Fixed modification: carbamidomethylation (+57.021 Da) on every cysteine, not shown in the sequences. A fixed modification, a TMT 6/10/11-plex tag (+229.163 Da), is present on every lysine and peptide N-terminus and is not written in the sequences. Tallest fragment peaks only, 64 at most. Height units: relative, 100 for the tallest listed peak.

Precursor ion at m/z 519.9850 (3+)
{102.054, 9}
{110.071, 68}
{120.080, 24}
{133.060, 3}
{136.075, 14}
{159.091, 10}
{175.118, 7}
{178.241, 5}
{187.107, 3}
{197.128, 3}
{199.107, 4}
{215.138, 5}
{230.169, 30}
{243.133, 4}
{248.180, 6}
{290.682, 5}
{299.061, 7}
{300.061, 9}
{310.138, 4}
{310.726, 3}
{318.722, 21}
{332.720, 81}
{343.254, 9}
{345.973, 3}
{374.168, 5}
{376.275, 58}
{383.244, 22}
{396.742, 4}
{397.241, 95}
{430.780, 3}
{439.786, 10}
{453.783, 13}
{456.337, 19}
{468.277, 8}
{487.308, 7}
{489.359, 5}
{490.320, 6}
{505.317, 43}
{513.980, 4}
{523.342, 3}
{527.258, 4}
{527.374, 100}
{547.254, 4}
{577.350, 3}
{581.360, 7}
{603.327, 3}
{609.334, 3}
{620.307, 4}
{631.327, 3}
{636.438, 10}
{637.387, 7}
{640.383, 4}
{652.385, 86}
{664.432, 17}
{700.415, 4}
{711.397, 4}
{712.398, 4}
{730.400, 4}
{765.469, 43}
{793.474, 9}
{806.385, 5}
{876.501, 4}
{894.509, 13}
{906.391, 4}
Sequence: LLAHEIFEK (0.99)
Modified residues: only the fixed ones
Formula: C68[13C]8H122N14[15N]2O18
Theoretical neutral mass: 1556.9332 Da
Taxon: Felis catus
Precursor neutral mass: 1556.933 Da
Order not shown by the fragments: none
Labelled peaks:
ion	m/z
imm(E)	102.054
imm(H)	110.071
imm(F)	120.080
EI-CO internal	215.138
whole tag	230.169
EI internal	243.133
b4++	332.720
b1	343.254
y1	376.275
b5++	397.241
b6++	453.783
b2	456.337
y2-H2O	487.308
y2	505.317
precursor-H2O+++	513.980
HEIF internal	527.258
b3	527.374
a4	636.438
y3	652.385
b4	664.432
y4	765.469
b5	793.474
y5-H2O	876.501
y5	894.509

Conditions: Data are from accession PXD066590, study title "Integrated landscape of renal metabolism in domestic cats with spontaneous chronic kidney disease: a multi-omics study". Source organism: Felis catus. The protein sample was treated with trypsin for digestion. The data come from Orbitrap Fusion Lumos.